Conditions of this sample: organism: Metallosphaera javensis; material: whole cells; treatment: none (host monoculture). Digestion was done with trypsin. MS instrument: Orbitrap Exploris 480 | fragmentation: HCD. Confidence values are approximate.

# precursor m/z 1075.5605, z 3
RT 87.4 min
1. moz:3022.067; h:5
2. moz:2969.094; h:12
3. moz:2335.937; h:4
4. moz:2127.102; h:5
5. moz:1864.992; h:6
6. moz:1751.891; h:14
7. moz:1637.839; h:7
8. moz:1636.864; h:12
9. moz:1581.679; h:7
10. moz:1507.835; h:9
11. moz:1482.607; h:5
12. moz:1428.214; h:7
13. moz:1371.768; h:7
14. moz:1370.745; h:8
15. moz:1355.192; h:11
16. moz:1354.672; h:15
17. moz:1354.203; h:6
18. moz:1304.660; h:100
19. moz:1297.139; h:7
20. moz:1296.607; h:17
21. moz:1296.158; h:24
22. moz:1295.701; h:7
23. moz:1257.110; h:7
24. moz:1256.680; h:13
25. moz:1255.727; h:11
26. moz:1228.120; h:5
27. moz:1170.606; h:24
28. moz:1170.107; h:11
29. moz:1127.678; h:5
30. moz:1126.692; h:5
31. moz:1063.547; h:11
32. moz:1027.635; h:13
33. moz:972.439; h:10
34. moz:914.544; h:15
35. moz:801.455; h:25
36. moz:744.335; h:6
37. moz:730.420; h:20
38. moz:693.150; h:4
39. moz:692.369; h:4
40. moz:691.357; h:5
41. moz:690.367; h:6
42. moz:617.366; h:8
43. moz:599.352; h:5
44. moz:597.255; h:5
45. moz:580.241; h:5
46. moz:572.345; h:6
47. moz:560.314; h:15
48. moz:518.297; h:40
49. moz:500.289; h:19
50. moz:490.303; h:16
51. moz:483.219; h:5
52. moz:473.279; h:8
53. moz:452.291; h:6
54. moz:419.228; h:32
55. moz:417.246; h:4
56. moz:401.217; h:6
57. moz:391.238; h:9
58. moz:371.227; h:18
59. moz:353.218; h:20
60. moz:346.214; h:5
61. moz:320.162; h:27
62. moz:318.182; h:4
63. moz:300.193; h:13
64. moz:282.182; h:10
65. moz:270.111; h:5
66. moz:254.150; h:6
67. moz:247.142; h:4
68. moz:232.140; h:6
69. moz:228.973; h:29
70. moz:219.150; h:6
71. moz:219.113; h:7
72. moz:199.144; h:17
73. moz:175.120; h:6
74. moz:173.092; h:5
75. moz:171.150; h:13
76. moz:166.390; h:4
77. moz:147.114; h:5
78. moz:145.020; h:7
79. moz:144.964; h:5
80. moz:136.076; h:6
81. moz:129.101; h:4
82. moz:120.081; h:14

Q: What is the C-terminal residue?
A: R, arginine.

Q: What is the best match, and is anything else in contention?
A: VVTAFVPGDGGVNFIDEHDEVIIAGIGGTLGR
Posterior probability: 99%

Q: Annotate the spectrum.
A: 120.081 (Imm-F), 171.150 (a2), 173.092 (internal TA), 175.120 (y1), 199.144 (b2), 219.113 (internal AF), 219.150 (internal FV-CO), 232.140 (y2), 247.142 (internal FV), 254.150 (internal VPG), 270.111 (internal PGD), 282.182 (b3-H2O), 300.193 (b3), 318.182 (internal AFV), 320.162 (internal TAF), 353.218 (b4-H2O), 371.227 (b4), 401.217 (internal FVPG), 419.228 (internal VTAF), 483.219 (internal PGDGGV), 490.303 (a5), 500.289 (b5-H2O), 518.297 (b5), 560.314 (y6), 599.352 (b6-H2O), 617.366 (b6), 730.420 (y8), 801.455 (y9), 914.544 (y10), 1027.635 (y11), 1063.547 (y20++), 1126.692 (y12), 1170.107 (y23++), 1170.606 (y23++ M+1), 1255.727 (y13), 1296.158 (y26-NH3++), 1304.660 (y26++), 1354.203 (y27++), 1370.745 (y14), 1507.835 (y15), 1636.864 (y16), 1751.891 (y17), 1864.992 (y18)

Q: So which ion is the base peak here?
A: The peak at m/z 1304.660 belongs to y26++, i.e. the last 26 residues (PGDGGVNFIDEHDEVIIAGIGGTLGR), charge 2+.